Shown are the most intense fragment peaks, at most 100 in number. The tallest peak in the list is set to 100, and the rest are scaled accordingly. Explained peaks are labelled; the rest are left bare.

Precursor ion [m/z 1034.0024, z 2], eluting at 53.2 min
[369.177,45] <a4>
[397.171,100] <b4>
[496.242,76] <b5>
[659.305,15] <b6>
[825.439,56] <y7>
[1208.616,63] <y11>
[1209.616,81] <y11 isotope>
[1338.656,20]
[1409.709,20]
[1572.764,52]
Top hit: (pyro)-QADVVYAEPTNAPPHGYVR
How sure: probable
PTMs: cyclisation to pyroglutamate on the N-terminus
Chemical formula: C93H135N25O29
Monoisotopic mass: 2065.9858 Da
Mass error: +2.2 ppm
Explained intensity: 82%
Bond coverage: 5 of 18
Residues whose order the peaks leave open: Q1-V4, A7-E8, P9-A12, P13-R19

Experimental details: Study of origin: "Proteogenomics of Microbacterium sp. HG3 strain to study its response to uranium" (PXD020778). Species: Microbacterium sp. Conditions of this sample: strain: HG3. Proteolysis: trypsin. Acquired on Q Exactive HF.